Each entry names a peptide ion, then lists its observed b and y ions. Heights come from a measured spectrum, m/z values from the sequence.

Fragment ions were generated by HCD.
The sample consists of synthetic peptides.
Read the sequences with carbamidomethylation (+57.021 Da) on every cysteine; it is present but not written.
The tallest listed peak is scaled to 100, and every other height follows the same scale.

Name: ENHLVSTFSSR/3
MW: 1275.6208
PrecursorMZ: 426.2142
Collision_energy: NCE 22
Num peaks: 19
175.10 2 y3^2
175.12 4 y1
247.62 1 b4^2
248.63 21 y4^2
262.15 11 y2
297.16 4 b5^2
299.15 8 y5^2
340.67 2 b6^2
342.67 3 y6^2
349.18 100 y3
381.15 10 b3
391.20 1 b7^2
494.24 20 b4
496.25 76 y4
593.30 22 b5
597.30 21 y5
680.34 8 b6
684.33 21 y6
781.38 6 b7

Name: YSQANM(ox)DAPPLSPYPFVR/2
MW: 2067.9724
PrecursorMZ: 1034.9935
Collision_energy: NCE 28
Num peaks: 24
175.12 10 y1
274.19 3 y2
379.16 6 b3
421.26 2 y3
450.20 7 b4
518.31 26 y4
564.24 4 b5
586.83 11 y10^2
681.37 3 y5
711.28 4 b6
778.42 41 y6
826.30 7 b7
865.46 30 y7
897.34 20 b8
909.95 2 y16^2
978.54 1 y8
1075.59 13 y9
1172.65 100 y10
1204.53 3 b11
1243.68 13 y11
1291.56 3 b12
1358.71 7 y12
1505.75 2 y13
1619.79 2 y14

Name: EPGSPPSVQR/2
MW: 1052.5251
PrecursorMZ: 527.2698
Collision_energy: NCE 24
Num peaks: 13
175.12 2 y1
303.18 4 y2
342.20 78 y6^2
371.16 3 b4
385.71 2 y7^2
402.25 2 y3
414.22 3 y8^2
462.75 4 y9^2
489.28 2 y4
586.33 17 y5
683.38 100 y6
770.42 1 y7
827.44 7 y8

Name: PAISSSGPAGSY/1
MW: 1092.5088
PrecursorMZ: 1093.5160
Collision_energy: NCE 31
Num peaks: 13
169.10 54 b2
282.18 46 b3
369.21 32 b4
456.25 16 b5
494.22 100 y5
551.25 80 y6
600.30 28 b7
638.28 30 y7
725.31 18 y8
768.39 22 b9
812.34 14 y9
825.41 14 b10
912.44 18 b11

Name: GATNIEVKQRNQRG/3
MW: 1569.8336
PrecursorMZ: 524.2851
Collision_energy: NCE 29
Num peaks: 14
129.07 14 b2
230.11 9 b3
315.68 1 y5^2
344.16 4 b4
379.70 4 y6^2
443.75 7 y7^2
457.24 3 b5
493.29 19 y8^2
549.31 6 b10^2
557.81 100 y9^2
606.33 2 b11^2
614.35 65 y10^2
671.37 79 y11^2
721.89 68 y12^2

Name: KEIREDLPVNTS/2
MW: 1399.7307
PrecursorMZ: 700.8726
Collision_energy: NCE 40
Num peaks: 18
106.05 5 y1
207.10 16 y2
258.14 2 b2
321.14 3 y3
371.23 3 b3
386.20 19 b6^2
442.75 13 b7^2
491.27 19 b8^2
517.26 4 y5
527.33 8 b4
540.81 4 b9^2
656.37 4 b5
771.40 100 b6
884.48 46 b7
981.54 7 b8
1080.60 13 b9
1143.60 2 y10
1194.65 8 b10

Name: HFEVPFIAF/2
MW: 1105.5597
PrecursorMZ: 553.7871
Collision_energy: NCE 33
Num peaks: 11
166.09 62 y1
237.12 30 y2
285.13 16 b2
305.65 11 b5^2
379.19 2 b6^2
414.18 14 b3
513.25 75 b4
610.30 5 b5
757.37 100 b6
870.45 18 b7
941.49 8 b8

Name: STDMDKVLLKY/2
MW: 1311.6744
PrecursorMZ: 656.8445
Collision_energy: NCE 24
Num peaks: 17
182.08 26 y1
189.09 11 b2
304.11 9 b3
310.18 42 y2
423.26 12 y3
505.29 5 y8^2
550.18 10 b5
562.80 18 y9^2
566.31 23 b10^2
613.33 5 y10^2
763.51 8 y6
777.34 11 b7
878.53 6 y7
890.43 29 b8
1003.51 100 b9
1009.58 10 y8
1124.60 16 y9

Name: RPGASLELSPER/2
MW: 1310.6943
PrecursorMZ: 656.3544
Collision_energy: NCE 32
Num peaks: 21
175.12 100 y1
254.16 8 b2
382.22 4 b4
401.21 12 y3
456.25 4 b9^2
488.25 10 y4
501.27 3 y9^2
569.30 6 b11^2
578.30 13 y11^2
582.34 3 b6
601.33 41 y5
711.38 43 b7
730.37 6 y6
824.46 20 b8
843.46 5 y7
911.49 45 b9
930.49 8 y8
1001.53 6 y9
1058.55 18 y10
1137.59 47 b11
1155.60 66 y11

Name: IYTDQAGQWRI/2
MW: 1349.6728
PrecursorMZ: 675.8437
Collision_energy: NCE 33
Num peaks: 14
132.10 3 y1
277.15 20 b2
288.20 8 y2
378.20 3 b3
474.28 13 y3
602.34 7 y4
610.30 6 b10^2
659.36 44 y5
730.40 41 y6
858.46 47 y7
973.48 32 y8
1074.53 100 y9
1219.59 4 b10
1237.60 24 y10

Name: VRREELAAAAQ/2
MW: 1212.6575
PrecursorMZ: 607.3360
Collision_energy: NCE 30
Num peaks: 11
147.08 91 y1
218.11 38 y2
289.15 7 y3
335.69 9 b5^2
412.28 20 b3
427.75 20 b7^2
463.26 32 b8^2
498.78 65 b9^2
534.30 100 b10^2
541.32 6 b4
1067.60 10 b10

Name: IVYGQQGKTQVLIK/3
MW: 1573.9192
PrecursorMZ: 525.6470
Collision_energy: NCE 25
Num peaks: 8
147.11 1 y1
213.16 10 b2
552.30 1 b10^2
600.36 9 y11^2
681.89 100 y12^2
731.42 19 y13^2
886.57 1 y8
1103.58 1 b10

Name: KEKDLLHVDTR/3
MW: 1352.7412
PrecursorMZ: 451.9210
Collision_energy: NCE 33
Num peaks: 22
175.12 11 y1
258.14 4 b2
276.17 100 y2
314.16 30 y5^2
370.71 3 y6^2
386.24 1 b3
391.19 17 y3
427.25 5 y7^2
432.75 10 b7^2
482.28 1 b8^2
484.76 5 y8^2
490.26 30 y4
501.27 2 b4
539.80 8 b9^2
548.81 13 y9^2
613.33 11 y10^2
614.35 5 b5
627.32 30 y5
727.43 3 b6
740.40 8 y6
853.49 4 y7
968.52 5 y8